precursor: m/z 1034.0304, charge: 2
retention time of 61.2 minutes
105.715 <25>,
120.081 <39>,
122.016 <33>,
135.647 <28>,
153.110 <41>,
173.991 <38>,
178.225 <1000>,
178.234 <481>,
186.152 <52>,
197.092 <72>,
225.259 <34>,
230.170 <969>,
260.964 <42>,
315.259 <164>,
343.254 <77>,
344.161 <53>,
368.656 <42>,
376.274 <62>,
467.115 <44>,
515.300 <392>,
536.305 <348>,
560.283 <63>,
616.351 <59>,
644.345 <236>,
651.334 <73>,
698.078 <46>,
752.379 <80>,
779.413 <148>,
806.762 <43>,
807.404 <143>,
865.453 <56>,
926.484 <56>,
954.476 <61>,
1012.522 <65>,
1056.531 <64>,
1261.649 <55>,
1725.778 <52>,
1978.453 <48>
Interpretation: [+229.1629]-IGDEYFTFITDC[+57.0215]K[+229.1629], probability 99%
Mods: a TMT 6/10/11-plex tag on the N-terminus, carbamidomethylation on C12 and a TMT 6/10/11-plex tag on K13; Elemental formula: C89[13C]8H145N17[15N]2O28S; Bond coverage: 11 of 12; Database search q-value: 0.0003; Protein match: T-complex protein 1 subunit gamma (Cct3, Q6P502); Position in protein: 355-367; Observed mass: 2066.046 Da; Order not shown by the fragments: G2-D3
Peak identities: 230.170 intact tag, 515.300 b3, 536.305 y2, 644.345 b4, 315.259 a1, 779.413 a5, 807.404 b5, 752.379 y4, 343.254 b1, 651.334 y3, 1012.522 y6, 376.274 y1, 954.476 b6, 616.351 a4, 926.484 a6, 865.453 y5, 120.081 Imm-F

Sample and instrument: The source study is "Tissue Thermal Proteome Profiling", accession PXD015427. In terms of species, the sample is from Rattus norvegicus. For digestion, trypsin was used. Mass spectrometer Q Exactive, fragmentation HCD.